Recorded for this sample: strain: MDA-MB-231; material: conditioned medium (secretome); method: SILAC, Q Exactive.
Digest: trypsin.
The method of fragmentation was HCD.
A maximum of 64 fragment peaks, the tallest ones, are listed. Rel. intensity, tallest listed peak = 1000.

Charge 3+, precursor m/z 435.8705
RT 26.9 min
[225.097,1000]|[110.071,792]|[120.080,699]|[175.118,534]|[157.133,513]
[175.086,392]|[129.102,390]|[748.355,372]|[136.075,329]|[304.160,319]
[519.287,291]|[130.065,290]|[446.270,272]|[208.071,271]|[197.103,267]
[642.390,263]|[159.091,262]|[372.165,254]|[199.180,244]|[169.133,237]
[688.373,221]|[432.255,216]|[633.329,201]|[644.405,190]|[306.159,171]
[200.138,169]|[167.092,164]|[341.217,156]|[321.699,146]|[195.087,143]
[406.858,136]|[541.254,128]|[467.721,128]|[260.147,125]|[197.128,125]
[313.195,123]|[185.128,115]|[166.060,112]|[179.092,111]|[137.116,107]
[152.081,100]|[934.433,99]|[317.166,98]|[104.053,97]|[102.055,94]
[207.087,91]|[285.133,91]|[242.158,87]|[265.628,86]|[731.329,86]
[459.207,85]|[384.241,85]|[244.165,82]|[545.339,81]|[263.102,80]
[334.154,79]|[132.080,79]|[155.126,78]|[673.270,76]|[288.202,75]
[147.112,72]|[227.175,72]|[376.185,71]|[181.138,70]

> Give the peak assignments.
imm. E at 102.055; imm. H at 110.071; imm. F at 120.080; imm. W at 159.091; y1 at 175.118; a2 at 197.103; b2-H2O at 207.087; b2 at 225.097; y4++ at 260.147; internal-HF at 285.133; y2 at 304.160; internal-FW-CO at 306.159; y5++ at 317.166; internal-FW at 334.154; b3 at 372.165; y9+++ at 406.858; y3 at 432.255; y7-NH3++ at 459.207; y7++ at 467.721; y4 at 519.287; y8++ at 541.254; y5 at 633.329; b5 at 673.270; y6-NH3 at 731.329; y6 at 748.355; y7 at 934.433

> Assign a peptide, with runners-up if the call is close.
SHFWDNSKER [0.99]